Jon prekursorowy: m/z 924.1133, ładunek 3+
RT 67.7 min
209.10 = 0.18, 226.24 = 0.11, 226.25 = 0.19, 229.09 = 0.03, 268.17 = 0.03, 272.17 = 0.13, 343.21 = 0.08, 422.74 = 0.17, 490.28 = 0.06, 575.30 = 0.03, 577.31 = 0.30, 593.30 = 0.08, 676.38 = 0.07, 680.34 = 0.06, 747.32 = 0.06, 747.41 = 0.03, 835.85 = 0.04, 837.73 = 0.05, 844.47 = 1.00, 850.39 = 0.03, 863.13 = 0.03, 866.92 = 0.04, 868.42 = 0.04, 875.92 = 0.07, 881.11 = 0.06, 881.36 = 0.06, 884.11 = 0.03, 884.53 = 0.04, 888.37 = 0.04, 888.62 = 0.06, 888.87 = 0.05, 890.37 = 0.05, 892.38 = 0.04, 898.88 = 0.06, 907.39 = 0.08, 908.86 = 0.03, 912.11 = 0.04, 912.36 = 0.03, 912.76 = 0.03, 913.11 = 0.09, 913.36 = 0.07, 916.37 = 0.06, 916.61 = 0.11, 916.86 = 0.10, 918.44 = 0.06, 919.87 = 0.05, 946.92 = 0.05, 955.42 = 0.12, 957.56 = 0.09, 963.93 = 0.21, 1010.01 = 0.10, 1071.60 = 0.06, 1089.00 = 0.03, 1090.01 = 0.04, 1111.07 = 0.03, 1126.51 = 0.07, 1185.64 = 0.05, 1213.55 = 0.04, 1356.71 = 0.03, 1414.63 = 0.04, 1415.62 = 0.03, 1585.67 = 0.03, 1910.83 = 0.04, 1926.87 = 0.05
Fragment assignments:
* 209.10 = b2
* 229.09 = internal NN
* 268.17 = internal PAV
* 272.17 = y2
* 343.21 = y3
* 422.74 = y8 2+
* 490.28 = y4
* 575.30 = b6-H2O
* 577.31 = y5
* 593.30 = b6
* 676.38 = y6
* 680.34 = b7
* 747.41 = y7
* 844.47 = y8
* 868.42 = b9
* 898.88 = b19-NH3 2+
* 907.39 = b19 2+
* 918.44 = prec-NH3 3+
* 955.42 = b20-NH3 2+
* 957.56 = y9
* 963.93 = b20 2+
* 1071.60 = y10
* 1089.00 = b23-NH3 2+
* 1126.51 = b12
* 1185.64 = y11
* 1213.55 = b13
* 1356.71 = y13
* 1414.63 = b15
* 1926.87 = b20
Matches: {"HAPSSISSTGSNSSNGNNNLPAVSFAPR": "99%"}
Modified residues: none
Elemental formula: C114H180N38O43
Monoisotopic mass: 2769.3066 Da
Share of listed intensity explained: 62%
Bond coverage: 17 of 27
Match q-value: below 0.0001
Residues whose order the peaks leave open: H1-A2, P3-I6, S8-T9, G10-N12, S14-N15, G16-N17, P27-R28

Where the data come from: The sample originates from Arabidopsis thaliana. Sample conditions: strain: Col-0; genotype: wild type; material: shoot; treatment: abscisic acid (ABA); dose: 50 µM; time: 90 min; extract: phosphopeptide enrichment (HAMMOC). Digestion enzyme: trypsin. The mass spectrometer used was Q Exactive, with HCD as the fragmentation method.